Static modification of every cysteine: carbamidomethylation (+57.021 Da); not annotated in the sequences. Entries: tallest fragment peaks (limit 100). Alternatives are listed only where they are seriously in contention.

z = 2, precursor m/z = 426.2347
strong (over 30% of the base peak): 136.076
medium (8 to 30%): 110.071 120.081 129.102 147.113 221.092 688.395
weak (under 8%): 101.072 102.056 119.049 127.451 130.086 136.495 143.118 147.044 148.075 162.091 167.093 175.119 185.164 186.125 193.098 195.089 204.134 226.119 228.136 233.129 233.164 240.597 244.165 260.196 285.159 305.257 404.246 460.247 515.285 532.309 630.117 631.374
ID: YGVQVTGK (confidence 0.99)
PTMs: none
Molecular formula: C38H62N10O12
Precursor mass error: -0.0 ppm
Explained intensity: 64%
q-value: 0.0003
Source protein: ATP-dependent zinc metalloprotease FtsH (ftsH, Q0K8Y5)
Order not shown by the fragments: V5-T6
Peak identities: y1 (147.113), y2 (204.134), y4 (404.246), y5 (532.309), y6 (631.374), y7 (688.395), b2 (221.092), y1-H2O (129.102), y1-NH3 (130.086), y2-H2O (186.125), y5-NH3 (515.285), a2 (193.098), int VQ (228.136), imm Q (101.072), imm Y (136.076)

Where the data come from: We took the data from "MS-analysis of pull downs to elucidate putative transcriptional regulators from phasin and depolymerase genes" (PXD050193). Species of origin: Cupriavidus necator H16. Promoter pull-down assays with crude protein extracts of a Ralstonia eutropha (Cupriavidus necator) H16-derived PHA copolymer-producing strain were used to find putative transcriptional regulators of the phasin gene phaP1 and the depolymerase genes phaZ3 and phaZ5. Extracts came from the growth phase (24 h, basal PHA) and the PHA-accumulation phase (72 h) on canola oil. Sample conditions: strain: Re2058/pCB113 (derived from H16); material: promoter pull-down eluate from crude protein extract; medium: mineral salts medium with canola oil and urea; treatment: promoter DNA pull-down. Digestion protease: trypsin. Recorded on Q Exactive HF. The peak lists were processed by MaxQuant, which moves fragments of known charge to their 1+ m/z.